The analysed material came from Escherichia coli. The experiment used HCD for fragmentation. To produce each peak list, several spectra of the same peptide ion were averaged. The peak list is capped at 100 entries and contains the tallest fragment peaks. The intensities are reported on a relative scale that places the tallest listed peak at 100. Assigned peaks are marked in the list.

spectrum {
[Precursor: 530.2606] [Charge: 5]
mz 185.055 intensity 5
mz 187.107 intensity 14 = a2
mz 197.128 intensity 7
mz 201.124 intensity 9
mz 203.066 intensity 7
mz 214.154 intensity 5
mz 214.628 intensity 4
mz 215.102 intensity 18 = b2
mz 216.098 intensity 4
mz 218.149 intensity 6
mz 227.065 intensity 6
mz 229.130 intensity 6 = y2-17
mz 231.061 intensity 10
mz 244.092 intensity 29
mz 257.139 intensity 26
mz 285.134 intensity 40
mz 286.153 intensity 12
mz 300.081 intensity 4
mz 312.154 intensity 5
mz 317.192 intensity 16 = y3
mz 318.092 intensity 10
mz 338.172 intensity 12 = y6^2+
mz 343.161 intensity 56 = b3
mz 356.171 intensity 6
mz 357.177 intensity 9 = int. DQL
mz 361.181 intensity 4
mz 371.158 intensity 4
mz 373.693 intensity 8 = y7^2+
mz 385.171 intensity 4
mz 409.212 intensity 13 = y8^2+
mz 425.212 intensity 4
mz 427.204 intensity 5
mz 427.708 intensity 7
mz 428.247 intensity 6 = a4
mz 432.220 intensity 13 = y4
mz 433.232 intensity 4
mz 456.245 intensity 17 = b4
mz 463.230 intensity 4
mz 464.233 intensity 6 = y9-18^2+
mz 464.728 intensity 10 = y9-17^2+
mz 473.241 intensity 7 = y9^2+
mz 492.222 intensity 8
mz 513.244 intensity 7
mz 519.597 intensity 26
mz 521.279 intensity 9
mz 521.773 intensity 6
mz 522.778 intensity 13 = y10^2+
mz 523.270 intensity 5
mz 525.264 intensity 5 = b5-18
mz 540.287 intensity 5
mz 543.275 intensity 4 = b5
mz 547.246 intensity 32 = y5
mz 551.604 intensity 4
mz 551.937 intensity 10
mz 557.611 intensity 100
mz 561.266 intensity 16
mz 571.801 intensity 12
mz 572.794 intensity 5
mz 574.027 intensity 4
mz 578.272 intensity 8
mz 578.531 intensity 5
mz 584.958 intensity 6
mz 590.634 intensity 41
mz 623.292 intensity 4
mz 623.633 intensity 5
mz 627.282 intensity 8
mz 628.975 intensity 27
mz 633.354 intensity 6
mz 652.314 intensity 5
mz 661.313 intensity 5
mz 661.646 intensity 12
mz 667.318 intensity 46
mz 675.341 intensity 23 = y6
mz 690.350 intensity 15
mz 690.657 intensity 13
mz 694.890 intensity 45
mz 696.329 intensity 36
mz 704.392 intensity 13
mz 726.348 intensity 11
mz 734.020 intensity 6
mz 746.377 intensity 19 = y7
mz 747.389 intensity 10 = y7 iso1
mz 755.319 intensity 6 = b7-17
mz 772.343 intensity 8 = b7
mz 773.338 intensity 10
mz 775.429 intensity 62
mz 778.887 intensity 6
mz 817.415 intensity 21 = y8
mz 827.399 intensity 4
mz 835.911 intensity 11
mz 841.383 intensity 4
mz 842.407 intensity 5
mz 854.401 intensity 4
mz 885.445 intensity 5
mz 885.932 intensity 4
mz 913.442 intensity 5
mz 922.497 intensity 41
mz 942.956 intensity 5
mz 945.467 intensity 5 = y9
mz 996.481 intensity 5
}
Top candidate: VDQLSNDVNA[Trimethyl]M[Oxidation]RSDVQAAKDDAAR
How sure: secure, 99%
Modified residues: trimethylation on A10 and oxidation on M11
Formula: C106H179N35O42S
Monoisotopic mass: 2646.2668 Da
Explained intensity: 28%
Cleavages seen: 13 of 23
Taxon: Escherichia coli
Order not fixed by the main ion series: V1-D2, N6-D7, V8-D14, A22-R24